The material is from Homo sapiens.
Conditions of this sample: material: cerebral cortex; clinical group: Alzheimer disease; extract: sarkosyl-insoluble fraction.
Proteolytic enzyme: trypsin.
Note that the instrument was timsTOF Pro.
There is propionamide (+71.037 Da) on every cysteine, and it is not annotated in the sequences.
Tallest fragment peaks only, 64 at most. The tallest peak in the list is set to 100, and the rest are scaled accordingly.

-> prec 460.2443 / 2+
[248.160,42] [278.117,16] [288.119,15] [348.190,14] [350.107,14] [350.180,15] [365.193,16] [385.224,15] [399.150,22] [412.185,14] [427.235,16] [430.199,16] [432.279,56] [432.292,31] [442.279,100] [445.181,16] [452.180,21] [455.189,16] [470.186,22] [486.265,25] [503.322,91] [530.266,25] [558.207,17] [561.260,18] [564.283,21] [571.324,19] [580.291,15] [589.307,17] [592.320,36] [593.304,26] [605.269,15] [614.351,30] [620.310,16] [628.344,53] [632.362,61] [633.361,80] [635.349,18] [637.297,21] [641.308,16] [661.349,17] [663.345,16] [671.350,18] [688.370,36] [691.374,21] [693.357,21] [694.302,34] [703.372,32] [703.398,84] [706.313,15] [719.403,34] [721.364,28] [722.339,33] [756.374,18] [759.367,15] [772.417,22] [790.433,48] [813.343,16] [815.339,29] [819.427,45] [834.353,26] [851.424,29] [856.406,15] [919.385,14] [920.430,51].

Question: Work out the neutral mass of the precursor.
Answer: M = (m/z − 1.00728) × 2 = 918.474 Da.

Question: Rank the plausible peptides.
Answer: ESAEALATK
Estimated confidence: very strong, 99%

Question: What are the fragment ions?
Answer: 248.160 -> y2, 432.279 -> y4, 503.322 -> y5, 632.362 -> y6, 703.398 -> y7, 790.433 -> y8, 288.119 -> b3, 614.351 -> y6-H2O, 772.417 -> y8-H2O, 399.150 -> b4-H2O, 470.186 -> b5-H2O

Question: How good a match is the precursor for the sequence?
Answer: theoretical_mz=460.2402; error=+8.9 ppm.